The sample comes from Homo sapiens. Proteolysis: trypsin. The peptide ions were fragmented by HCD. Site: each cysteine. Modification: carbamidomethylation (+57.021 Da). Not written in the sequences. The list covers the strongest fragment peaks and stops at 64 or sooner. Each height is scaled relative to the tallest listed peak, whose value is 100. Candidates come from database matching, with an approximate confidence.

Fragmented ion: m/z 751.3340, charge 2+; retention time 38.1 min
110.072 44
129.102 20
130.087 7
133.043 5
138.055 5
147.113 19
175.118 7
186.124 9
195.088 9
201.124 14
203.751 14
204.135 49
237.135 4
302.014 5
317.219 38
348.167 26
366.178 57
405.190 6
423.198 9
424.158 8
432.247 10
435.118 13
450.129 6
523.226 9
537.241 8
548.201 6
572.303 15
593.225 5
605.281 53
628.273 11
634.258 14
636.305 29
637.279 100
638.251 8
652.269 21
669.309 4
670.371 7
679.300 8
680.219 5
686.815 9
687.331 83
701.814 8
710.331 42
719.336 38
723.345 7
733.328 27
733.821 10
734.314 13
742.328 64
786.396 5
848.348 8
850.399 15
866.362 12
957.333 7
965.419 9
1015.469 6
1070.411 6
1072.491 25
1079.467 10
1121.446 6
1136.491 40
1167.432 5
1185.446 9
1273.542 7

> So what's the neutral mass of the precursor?
1500.653 Da, calculated as (m/z − 1.00728) × 2.

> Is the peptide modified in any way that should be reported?
Reportable modification: yes; oxidation on M10.

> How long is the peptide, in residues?
It contains 14 residues.

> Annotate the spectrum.
147.11 [y(1) +K] | 204.14 [y(2) +G] | 317.22 [y(3) +L] | 432.25 [y(4) +D] | 636.31 [y(6) +GM[Oxidation]] | 850.40 [y(8) +VD] | 965.42 [y(9) +D] | 1079.47 [y(10) +N] | 1136.49 [y(11) +G] | 1273.54 [y(12) +H] | 637.28 [y(12)^2] | 686.82 [y(13)^2 +V] | 366.18 [b(3) +EVH] | 423.20 [b(4) +G] | 537.24 [b(5) +N] | 652.27 [b(6) +D] | 866.36 [b(8) +VD] | 1070.41 [b(10) +GM[Oxidation]] | 1185.45 [b(11) +D] | 593.23 [b(11)^2] | 129.10 [y(1)-18] | 130.09 [y(1)-17] | 186.12 [y(2)-18] | 572.30 [y(6)-64] | 687.33 [y(7)-64] | 786.40 [y(8)-64] | 1015.47 [y(10)-64] | 1072.49 [y(11)-64] | 605.28 [y(12)-64^2] | 628.27 [y(12)-18^2] | 348.17 [b(3)-18] | 405.19 [b(4)-18] | 634.26 [b(6)-18] | 733.33 [b(7)-18] | 734.31 [b(7)-17] | 848.35 [b(8)-18] | 1121.45 [b(11)-64] | 1167.43 [b(11)-18] | 201.12 [a(2)] | 719.34 [precursor-64^2] | 742.33 [precursor-18^2] | 195.09 [internal-HG] | 237.14 [internal-VH] | 424.16 [internal-HGND] | 435.12 [internal-DGM[Oxidation]D] | 110.07 [H immonium]

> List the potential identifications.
{"EVHGNDVDGM[Oxidation]DLGK": "firm"}

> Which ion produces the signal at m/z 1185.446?
The peak at m/z 1185.446 is the ion b(11), which here means the first 11 residues (EVHGNDVDGMD), charge 1+.

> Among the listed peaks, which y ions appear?
y1, y2, y3, y4, y6, y8, y9, y10, y11, y12 and y13.

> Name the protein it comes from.
Myozenin-2 (MYOZ2, Q9NPC6), residues 21 to 34.